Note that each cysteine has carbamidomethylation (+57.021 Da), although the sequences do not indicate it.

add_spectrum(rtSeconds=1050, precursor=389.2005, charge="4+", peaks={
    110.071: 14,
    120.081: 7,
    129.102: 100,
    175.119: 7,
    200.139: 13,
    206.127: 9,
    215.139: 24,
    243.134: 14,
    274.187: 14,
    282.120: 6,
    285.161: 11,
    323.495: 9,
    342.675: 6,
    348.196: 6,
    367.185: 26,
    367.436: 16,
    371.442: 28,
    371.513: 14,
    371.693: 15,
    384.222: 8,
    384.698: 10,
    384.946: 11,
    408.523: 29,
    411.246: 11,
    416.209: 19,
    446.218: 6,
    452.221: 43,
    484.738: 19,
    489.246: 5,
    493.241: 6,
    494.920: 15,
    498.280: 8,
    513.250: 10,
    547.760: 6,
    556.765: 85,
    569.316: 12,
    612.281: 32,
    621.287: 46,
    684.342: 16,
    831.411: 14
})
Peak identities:
Imm-H: 110.071
Imm-F: 120.081
y1: 175.119
b2: 200.139
y3 2+: 206.127
LE-CO internal: 215.139
LE internal: 243.134
y2: 274.187
SGH internal: 282.120
y5 2+: 285.161
y8 3+: 323.495
y6 2+: 342.675
y13 4+: 371.442
y10 3+: 371.513
y13 4+ iso1: 371.693
parent-H2O 4+: 384.698
parent-NH3 4+: 384.946
y3: 411.246
y7 2+: 416.209
y12 3+: 452.221
y8 2+: 484.738
b9 2+: 493.241
y13 3+: 494.920
y4: 498.280
y9 2+: 513.250
y10-H2O 2+: 547.760
y10 2+: 556.765
y5: 569.316
y11-H2O 2+: 612.281
y11 2+: 621.287
y6: 684.342
y7: 831.411
Peptide candidates:
  AKLESGHFDASHVR [very strong]
Molecular formula: C67H104N22O21 | Calculated monoisotopic mass: 1552.7746 Da | Error: -1.1 ppm | Bond coverage: 13 of 13 | Measured neutral mass: 1552.773 Da

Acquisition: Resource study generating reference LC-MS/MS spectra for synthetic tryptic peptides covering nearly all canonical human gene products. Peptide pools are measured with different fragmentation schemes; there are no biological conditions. Note that fragmentation was by HCD. Source: synthetic peptides.